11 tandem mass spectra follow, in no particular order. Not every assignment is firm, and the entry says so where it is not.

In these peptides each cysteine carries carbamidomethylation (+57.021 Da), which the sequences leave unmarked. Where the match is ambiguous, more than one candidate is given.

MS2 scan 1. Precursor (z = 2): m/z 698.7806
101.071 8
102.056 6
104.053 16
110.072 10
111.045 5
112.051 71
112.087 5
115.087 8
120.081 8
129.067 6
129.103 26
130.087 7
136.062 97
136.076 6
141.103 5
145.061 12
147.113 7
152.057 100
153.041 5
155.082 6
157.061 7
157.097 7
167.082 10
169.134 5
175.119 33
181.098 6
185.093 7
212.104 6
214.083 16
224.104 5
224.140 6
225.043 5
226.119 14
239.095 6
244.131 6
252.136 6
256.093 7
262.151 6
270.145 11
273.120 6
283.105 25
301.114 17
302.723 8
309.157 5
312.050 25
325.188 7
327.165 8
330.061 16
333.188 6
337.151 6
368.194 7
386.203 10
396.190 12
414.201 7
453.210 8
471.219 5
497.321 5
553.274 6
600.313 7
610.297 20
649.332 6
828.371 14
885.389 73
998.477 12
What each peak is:
  104.05 imm M
  112.09 imm R-17
  136.08 imm Y
  145.06 b2
  175.12 y1
  214.08 b3-98
  262.15 y2
  301.11 b4-98
  333.19 y3
  414.20 b5-98
  471.22 b6-98
  553.27 y5
  610.30 y6
  828.37 y8
  885.39 y9
  998.48 y10
Best candidate: SGS[+79.9663]SLGMSGGYASR
Certainty: moderate
Alternatives: SGSS[+79.9663]LGMSGGYASR [very weak]; S[+79.9663]GSSLGMSGGYASR [very weak]
The fragments leave the site open.

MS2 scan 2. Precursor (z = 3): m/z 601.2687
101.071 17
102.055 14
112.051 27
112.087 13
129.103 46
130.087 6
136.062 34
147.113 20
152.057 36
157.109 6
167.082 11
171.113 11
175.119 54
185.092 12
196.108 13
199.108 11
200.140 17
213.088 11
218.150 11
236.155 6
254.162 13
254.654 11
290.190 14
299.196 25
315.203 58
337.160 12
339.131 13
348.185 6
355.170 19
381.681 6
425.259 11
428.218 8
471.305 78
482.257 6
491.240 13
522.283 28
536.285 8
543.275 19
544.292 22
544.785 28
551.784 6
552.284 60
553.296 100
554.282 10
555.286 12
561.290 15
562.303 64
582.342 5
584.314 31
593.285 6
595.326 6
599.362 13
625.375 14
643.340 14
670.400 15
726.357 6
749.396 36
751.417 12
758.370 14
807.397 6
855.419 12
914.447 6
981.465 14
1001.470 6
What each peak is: none
Best candidate: no peptide assigned

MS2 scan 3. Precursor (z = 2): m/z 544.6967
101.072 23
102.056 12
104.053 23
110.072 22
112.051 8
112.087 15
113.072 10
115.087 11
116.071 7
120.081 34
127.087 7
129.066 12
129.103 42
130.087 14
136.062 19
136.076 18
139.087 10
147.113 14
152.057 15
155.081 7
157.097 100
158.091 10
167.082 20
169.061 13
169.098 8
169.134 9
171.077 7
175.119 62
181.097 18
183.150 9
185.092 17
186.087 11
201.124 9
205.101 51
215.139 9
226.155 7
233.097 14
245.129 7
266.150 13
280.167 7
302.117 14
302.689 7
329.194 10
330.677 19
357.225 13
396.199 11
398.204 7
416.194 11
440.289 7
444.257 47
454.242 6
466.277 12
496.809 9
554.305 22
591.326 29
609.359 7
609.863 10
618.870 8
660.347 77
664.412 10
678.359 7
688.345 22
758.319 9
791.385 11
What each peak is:
  104.05 imm M
  112.09 imm R-17
  120.08 imm F
  158.09 y1-17
  175.12 y1
  205.10 a2
  233.10 b2
  302.12 b3-98
  357.23 y3-98
  444.26 y4-98
  591.33 y5-98
  758.32 y6-98
Best candidate: TMS[+79.9663]FSLS[+79.9663]R
Certainty: weak
Alternatives: TMS[+79.9663]FS[+79.9663]LSR [very weak]
The fragments leave the site open.

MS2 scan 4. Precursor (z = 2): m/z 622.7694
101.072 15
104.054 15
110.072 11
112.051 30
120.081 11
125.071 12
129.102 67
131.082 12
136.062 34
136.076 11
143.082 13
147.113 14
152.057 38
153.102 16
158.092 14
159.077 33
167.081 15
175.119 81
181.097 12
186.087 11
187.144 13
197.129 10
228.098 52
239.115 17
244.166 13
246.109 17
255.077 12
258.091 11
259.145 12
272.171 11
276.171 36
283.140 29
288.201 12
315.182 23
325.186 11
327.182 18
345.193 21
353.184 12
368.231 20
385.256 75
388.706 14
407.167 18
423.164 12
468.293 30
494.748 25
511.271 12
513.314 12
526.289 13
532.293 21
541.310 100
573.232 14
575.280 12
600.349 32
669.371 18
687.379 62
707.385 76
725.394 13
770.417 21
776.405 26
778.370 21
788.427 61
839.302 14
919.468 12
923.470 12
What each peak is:
  101.07 imm Q
  104.05 imm M
  131.08 a2
  158.09 y1-17
  159.08 b2
  175.12 y1
  228.10 b3-98
  288.20 y2
  368.23 y3-17
  385.26 y3
  494.75 y9-98^2
  513.31 y4
  600.35 y5
  669.37 y6-18
  687.38 y6
  770.42 y7-18
  788.43 y7
  919.47 y8
Best candidate: TGS[+79.9663]MTSSQPLR
Certainty: strong
Formula: C46H82N15O21PS
Calculated mass: 1243.5268 Da
Error: -2.1 ppm

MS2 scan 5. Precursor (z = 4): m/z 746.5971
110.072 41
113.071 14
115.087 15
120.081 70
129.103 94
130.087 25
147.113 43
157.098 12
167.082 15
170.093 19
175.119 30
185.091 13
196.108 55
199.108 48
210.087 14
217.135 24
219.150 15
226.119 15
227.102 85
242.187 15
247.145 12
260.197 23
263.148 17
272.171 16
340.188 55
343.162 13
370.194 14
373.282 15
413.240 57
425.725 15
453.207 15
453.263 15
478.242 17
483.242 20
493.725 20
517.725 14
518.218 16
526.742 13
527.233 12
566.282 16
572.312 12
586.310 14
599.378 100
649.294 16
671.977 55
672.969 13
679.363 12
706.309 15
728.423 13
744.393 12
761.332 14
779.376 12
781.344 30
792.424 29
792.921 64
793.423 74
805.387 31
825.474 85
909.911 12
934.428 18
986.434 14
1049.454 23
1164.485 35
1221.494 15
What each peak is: none
Best candidate: no reliable match

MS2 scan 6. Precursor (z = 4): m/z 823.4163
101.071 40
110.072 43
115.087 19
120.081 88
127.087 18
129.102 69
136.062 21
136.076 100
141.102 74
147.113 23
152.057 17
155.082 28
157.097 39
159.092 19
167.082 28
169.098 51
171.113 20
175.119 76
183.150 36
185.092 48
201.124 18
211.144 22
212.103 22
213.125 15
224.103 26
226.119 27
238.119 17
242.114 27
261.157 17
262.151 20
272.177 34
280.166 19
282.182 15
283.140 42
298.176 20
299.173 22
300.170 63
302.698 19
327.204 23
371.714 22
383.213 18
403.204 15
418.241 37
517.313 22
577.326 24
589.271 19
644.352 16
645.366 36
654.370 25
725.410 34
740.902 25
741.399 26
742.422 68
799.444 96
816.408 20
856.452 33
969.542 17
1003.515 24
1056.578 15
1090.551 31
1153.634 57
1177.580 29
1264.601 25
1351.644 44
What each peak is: none
Best candidate: no peptide assigned

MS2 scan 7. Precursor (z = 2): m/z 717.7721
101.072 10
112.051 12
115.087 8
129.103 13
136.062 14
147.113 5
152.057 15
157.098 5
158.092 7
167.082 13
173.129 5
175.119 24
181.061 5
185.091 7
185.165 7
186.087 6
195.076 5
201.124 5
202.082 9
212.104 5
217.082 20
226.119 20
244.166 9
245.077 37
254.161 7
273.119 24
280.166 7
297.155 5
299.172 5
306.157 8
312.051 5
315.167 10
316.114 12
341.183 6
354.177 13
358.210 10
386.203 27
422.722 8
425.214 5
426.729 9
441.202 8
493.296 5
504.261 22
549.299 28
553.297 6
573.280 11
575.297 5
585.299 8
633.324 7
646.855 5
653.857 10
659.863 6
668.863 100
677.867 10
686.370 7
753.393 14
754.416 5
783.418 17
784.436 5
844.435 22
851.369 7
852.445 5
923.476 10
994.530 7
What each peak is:
  158.09 y1-17
  175.12 y1
  217.08 a2
  245.08 b2
  306.16 y2
  316.11 b3
  441.20 y7^2
  504.26 y4
  573.28 y5-98
  686.37 y6-98
  783.42 y7-98
Best candidate: DEAAS[+79.9663]PLS[+79.9663]PTMR
Certainty: very strong
Formula: C52H89N15O26P2S
Calculated mass: 1433.5299 Da
Error: -0.2 ppm

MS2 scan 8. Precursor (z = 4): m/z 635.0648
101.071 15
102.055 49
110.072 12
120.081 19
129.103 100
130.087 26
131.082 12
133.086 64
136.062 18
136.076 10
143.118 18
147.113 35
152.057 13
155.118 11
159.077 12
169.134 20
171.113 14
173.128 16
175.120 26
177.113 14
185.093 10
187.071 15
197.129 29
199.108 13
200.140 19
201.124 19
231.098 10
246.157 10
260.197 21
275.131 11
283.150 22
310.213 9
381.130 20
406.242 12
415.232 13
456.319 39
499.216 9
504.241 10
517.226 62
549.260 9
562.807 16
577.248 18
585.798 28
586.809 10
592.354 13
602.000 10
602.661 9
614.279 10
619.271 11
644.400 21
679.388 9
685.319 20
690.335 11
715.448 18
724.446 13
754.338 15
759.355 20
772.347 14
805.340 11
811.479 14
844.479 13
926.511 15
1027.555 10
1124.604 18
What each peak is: none
Best candidate: unknown

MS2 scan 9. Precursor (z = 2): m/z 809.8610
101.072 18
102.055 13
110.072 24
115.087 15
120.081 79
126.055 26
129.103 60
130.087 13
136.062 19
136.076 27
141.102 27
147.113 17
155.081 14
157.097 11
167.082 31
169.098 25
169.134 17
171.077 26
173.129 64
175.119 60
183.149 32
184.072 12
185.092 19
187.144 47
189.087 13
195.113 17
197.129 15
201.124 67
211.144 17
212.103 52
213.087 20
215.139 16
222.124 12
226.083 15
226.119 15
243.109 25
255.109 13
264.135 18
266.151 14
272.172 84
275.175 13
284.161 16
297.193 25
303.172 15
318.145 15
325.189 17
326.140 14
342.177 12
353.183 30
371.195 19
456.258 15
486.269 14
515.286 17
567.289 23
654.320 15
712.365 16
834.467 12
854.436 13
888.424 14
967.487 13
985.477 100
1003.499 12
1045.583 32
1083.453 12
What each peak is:
  102.06 imm E
  120.08 imm F
  173.13 a2
  175.12 y1
  201.12 b2
  272.17 y2
  284.16 b3-18
  342.18 y3-17
  371.20 b4-18
  567.29 y5-18
  654.32 y6-98
  888.42 y8-98
  985.48 y9-98
  1083.45 y9
Best candidate: SLTSFPSFS[+79.9663]PESPR
Certainty: moderate
Alternatives: SLTSFPSFSPES[+79.9663]PR [very weak]
The fragments leave the site open.

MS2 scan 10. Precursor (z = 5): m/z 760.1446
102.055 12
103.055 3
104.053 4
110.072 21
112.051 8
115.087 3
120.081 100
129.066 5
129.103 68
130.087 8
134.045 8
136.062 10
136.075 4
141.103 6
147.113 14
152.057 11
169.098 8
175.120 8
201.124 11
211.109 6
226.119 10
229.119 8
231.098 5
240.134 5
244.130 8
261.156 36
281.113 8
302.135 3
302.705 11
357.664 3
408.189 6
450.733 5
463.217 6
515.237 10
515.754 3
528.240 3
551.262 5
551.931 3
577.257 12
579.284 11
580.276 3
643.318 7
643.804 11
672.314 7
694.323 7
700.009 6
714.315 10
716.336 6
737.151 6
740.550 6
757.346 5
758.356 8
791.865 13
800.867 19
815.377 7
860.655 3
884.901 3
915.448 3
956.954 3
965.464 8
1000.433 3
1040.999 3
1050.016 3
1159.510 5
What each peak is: none
Best candidate: unidentified

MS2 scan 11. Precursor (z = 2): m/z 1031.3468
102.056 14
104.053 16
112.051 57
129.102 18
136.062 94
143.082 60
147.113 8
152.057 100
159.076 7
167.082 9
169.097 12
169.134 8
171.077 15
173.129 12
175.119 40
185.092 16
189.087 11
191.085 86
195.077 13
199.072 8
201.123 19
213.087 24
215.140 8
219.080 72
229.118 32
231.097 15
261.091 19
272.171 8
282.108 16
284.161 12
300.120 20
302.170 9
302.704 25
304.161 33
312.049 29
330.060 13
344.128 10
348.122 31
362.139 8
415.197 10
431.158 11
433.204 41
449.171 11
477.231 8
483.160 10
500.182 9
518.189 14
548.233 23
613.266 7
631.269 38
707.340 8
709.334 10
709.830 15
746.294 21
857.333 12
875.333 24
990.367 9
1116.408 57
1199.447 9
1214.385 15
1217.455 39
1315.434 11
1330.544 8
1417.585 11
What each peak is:
  102.06 imm E
  104.05 imm M
  175.12 y1
  191.09 a2
  219.08 b2
  284.16 internal TSL-18
  302.17 internal TSL
  304.16 y2
  344.13 internal MET-18
  348.12 b3
  362.14 internal MET
  415.20 y3-18
  431.16 b4-18
  433.20 y3
  449.17 b4
  518.19 b5-18
  548.23 y4
  746.29 y6-98
  875.33 y7-98
  990.37 y8-98
  1214.39 y10-98
  1315.43 b12-18
Best candidate: SMETSLTGS[+79.9663]DEDT[+79.9663]DEER
Certainty: moderate
Alternatives: SMETSLT[+79.9663]GSDEDT[+79.9663]DEER [very weak]
The fragments leave the site open.

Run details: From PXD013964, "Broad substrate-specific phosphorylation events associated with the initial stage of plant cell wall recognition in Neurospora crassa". Organism: Neurospora crassa. The mass spectrometer used for acquisition was Q Exactive.